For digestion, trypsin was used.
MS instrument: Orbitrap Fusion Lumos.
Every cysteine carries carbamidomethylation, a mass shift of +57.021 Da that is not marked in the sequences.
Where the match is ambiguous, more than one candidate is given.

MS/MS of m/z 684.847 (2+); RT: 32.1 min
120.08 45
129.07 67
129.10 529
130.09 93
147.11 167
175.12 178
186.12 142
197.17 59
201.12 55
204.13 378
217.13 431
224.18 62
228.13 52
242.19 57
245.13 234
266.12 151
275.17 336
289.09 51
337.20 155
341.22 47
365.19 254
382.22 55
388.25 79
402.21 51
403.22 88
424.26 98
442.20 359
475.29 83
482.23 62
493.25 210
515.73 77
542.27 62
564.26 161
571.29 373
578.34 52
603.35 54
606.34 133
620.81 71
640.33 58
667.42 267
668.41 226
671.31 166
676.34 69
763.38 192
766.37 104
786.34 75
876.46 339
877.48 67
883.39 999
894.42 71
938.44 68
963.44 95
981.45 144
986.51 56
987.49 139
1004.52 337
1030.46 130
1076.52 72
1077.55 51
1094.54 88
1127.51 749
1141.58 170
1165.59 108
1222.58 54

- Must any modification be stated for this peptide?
  Negative.

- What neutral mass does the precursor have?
  Take the m/z, subtract 1.00728, multiply what remains by 2, and you get 1367.679 Da.

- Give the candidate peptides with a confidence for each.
  KLPFPDETHER (99%)

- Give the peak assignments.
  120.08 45 imm. F
129.07 67 none
129.10 529 none
130.09 93 none
147.11 167 none
175.12 178 y1
186.12 142 none
197.17 59 none
201.12 55 none
204.13 378 none
217.13 431 none
224.18 62 b2-H2O
228.13 52 none
242.19 57 b2
245.13 234 none
266.12 151 none
275.17 336 none
289.09 51 none
337.20 155 none
341.22 47 none
365.19 254 none
382.22 55 none
388.25 79 none
402.21 51 none
403.22 88 none
424.26 98 none
442.20 359 y7^2
475.29 83 none
482.23 62 none
493.25 210 none
515.73 77 y8^2
542.27 62 y4
564.26 161 y9^2
571.29 373 none
578.34 52 none
603.35 54 none
606.34 133 none
620.81 71 none
640.33 58 none
667.42 267 none
668.41 226 none
671.31 166 y5
676.34 69 prec-NH3^2
763.38 192 none
766.37 104 none
786.34 75 y6
876.46 339 none
877.48 67 none
883.39 999 y7
894.42 71 none
938.44 68 none
963.44 95 none
981.45 144 none
986.51 56 none
987.49 139 none
1004.52 337 none
1030.46 130 y8
1076.52 72 none
1077.55 51 none
1094.54 88 none
1127.51 749 y9
1141.58 170 none
1165.59 108 none
1222.58 54 y10-H2O
Apparently also in the isolation window: GAVHQLCQSLAGK (2+), giving b2 129.07, y1 147.11, y2 204.13, b3 228.13, y3 275.17, b4 365.19, y4 388.25, y5 475.29, b5 493.25, y6 603.35, b6 606.34, y7 763.38, b7 766.37, y8 876.46, b8 894.42, b9 981.45, y9 1004.52, b10 1094.54, y10 1141.58